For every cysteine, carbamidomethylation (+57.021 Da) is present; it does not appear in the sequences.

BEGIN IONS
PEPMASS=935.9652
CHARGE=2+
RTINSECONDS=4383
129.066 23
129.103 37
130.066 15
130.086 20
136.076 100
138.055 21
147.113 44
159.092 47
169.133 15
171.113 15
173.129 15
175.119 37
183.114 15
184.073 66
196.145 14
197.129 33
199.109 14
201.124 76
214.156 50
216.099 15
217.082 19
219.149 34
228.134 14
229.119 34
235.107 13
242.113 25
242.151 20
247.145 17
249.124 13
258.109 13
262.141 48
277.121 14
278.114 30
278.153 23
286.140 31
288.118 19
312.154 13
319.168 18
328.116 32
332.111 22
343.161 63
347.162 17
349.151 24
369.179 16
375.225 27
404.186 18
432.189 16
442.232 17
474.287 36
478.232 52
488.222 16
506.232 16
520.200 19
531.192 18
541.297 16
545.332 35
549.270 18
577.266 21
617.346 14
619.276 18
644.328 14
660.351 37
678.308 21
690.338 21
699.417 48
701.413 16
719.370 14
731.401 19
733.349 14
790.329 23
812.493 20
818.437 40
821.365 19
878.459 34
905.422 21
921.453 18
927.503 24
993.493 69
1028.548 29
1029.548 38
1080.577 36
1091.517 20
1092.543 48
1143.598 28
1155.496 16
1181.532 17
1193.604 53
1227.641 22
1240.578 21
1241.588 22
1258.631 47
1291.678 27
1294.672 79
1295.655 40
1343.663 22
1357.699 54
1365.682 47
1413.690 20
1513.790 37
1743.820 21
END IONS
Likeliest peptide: DLGGYATTVDFADAVIDK (confidence 90%)
Modifications: none | Molecular formula: C83H127N19O30 | Error: +8.7 ppm | Bonds covered: 16 of 17 | Observed mass: 1869.916 Da
Fragment annotation: y1-H2O = 129.103; y1-NH3 = 130.086; imm Y = 136.076; y1 = 147.113; a2 = 201.124; LGG internal = 228.134; b2 = 229.119; ADA internal = 258.109; y2 = 262.141; GGY internal = 278.114; b3 = 286.140; b4 = 343.161; GGYA internal = 349.151; y3 = 375.225; y4 = 474.287; a5 = 478.232; b5-H2O = 488.222; b5 = 506.232; y5 = 545.332; a6 = 549.270; b6 = 577.266; y6 = 660.351; b7 = 678.308; y7 = 731.401; y8 = 878.459; y9 = 993.493; y10 = 1092.543; y11 = 1193.604; y12 = 1294.672; y13 = 1365.682

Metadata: Proteolysis was carried out with trypsin. Peptides were fragmented with HCD.